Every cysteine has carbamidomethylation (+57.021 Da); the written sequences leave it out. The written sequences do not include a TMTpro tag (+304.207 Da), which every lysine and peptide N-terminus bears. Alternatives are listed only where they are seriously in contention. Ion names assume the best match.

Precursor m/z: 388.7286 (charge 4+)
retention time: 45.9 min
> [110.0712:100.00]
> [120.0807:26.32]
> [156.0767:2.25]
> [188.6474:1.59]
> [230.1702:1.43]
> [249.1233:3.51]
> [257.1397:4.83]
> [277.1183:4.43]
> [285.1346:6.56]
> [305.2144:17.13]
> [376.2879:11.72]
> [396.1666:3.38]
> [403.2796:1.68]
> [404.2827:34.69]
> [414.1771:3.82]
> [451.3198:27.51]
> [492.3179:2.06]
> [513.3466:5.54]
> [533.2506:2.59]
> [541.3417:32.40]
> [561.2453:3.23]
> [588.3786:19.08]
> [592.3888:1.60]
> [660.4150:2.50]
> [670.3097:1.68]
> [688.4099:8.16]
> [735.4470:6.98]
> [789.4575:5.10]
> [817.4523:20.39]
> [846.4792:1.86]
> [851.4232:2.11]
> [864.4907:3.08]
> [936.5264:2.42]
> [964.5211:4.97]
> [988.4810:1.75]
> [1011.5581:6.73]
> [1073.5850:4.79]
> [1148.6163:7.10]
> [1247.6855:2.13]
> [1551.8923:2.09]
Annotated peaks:
451.3198: y1 +K
588.3786: y2 +H
735.4470: y3 +F
864.4907: y4 +E
1011.5581: y5 +F
1148.6163: y6 +H
404.2827: b1 +V
541.3417: b2 +H
688.4099: b3 +F
817.4523: b4 +E
964.5211: b5 +F
846.4792: y4-H2O
376.2879: a1
513.3466: a2
660.4150: a3
789.4575: a4
936.5264: a5
1551.8923: prec
249.1233: internal FE-CO
257.1397: internal HF-CO
277.1183: internal FE
285.1346: internal HF
396.1666: internal HFE-H2O
414.1771: internal HFE
561.2453: internal HFEF
110.0712: imm. H
120.0807: imm. F
305.2144: tag ion
Assignment: VHFEFHK
Confidence: 99%
Mods: only the fixed ones; Calculated mass: 1550.8855 Da; Precursor error: -0.1 ppm; Share of listed intensity explained: 94%; Bond coverage: 6 of 6; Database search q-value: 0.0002; Protein match: Activating signal cointegrator 1 complex subunit 3 (Ascc3, F1LPQ2); Residues: 2089-2095; Protein's organism: Rattus norvegicus; Precursor neutral mass: 1550.885 Da; Residues the ladder does not order: none

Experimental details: The biological source of the sample is Rattus norvegicus. The sample: material: hippocampus; time: aged (70 weeks old at start); tmt mix: ethanol gavage and water gavage rats; fraction: 12. The protein sample was treated with trypsin for digestion. The mass spectrometer used for acquisition was Q Exactive HF.